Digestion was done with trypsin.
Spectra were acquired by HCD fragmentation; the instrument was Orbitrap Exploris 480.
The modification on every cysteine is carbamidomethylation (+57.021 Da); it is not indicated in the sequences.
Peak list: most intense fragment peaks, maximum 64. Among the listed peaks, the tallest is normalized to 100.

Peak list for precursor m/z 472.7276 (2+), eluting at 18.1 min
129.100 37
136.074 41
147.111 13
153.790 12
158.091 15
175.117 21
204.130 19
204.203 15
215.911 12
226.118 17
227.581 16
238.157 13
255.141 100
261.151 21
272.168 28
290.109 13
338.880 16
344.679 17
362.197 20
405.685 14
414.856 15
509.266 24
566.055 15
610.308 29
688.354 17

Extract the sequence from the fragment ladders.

Precursor neutral mass is 943.441 Da (m/z 472.7276, charge state 2+).

y series (read from the C-terminus; start 19.018, water plus a proton):
y1 147.111: +128.093 = K
y2 204.130: +57.019 = G
y3 261.151: +57.021 = G
y4 362.197: +101.046 = T
y5 509.266: +147.069 = F
y6 610.308: +101.042 = T
Mass difference, last y ion to MH+: 334.14 = residues not identified by this step

So far the sequence reads {334.14}TFTGGK, with masses in place of the unread parts.

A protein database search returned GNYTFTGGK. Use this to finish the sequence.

GNY weighs 334.128, for the gap of 334.14.
Peptide mass: 943.440 Da (calculated).

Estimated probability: 99%
Identified fragments: 147.111: y1, 204.130: y2, 261.151: y3, 362.197: y4, 509.266: y5, 255.141: y5^2, 610.308: y6, 129.100: y1-H2O, 136.074: Imm-Y